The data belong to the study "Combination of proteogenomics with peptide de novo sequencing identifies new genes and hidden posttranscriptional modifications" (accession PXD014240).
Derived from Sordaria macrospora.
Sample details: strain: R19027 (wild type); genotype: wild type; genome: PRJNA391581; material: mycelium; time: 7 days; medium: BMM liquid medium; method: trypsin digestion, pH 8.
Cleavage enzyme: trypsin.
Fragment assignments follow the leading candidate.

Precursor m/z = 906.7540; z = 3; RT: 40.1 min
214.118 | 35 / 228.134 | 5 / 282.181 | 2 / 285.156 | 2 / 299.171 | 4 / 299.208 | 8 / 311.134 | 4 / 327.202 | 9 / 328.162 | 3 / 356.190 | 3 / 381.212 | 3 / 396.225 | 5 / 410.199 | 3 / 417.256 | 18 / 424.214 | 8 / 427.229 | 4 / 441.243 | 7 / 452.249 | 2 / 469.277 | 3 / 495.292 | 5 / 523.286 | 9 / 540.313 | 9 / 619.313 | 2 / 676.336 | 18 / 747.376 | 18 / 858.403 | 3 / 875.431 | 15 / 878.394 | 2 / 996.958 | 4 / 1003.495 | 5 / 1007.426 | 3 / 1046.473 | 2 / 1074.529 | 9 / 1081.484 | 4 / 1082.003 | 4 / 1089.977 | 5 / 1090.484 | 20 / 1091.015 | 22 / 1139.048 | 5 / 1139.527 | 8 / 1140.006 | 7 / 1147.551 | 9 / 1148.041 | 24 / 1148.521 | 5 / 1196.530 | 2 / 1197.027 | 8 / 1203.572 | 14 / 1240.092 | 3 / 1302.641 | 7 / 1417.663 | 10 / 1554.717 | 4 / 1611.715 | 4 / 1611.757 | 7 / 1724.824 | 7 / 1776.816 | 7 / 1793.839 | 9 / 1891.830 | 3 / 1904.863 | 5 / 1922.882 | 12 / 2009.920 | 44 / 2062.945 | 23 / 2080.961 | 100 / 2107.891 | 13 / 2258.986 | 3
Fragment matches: {"417.256": "y4", "619.313": "y6", "676.336": "y7", "747.376": "y8", "875.431": "y9", "1003.495": "y10", "1074.529": "y11", "1203.572": "y12", "1302.641": "y13", "1417.663": "y14", "1554.717": "y15", "1611.757": "y16", "1724.824": "y17", "1891.830": "y18", "2107.891": "y20", "1089.977": "y21^2", "1196.530": "y23^2", "214.118": "b3", "327.202": "b4", "441.243": "b5", "540.313": "b6", "858.403": "y9-NH3", "1793.839": "y18-H3PO4", "1922.882": "y19-H3PO4", "2009.920": "y20-H3PO4", "2080.961": "y21-H3PO4", "1147.551": "y23-H3PO4^2", "424.214": "b5-NH3", "523.286": "b6-NH3", "1090.484": "b11-NH3", "299.208": "a4", "228.134": "internal LN", "285.156": "internal NVA", "299.171": "internal ALN", "328.162": "internal AQQ"}
Top candidate: AAALNVASES[Phospho]LGHDVEAQQAGSDGGKR (favoured); alternatively AAALNVAS[Phospho]ESLGHDVEAQQAGSDGGKR (outside chance)
Same sequence; the site is what is uncertain.
Protein match: Uncharacterized protein (SMACR_08461, A0A8S8ZEN4); Residues: 620-646; Taxon: Sordaria macrospora; Neutral mass: 2717.240 Da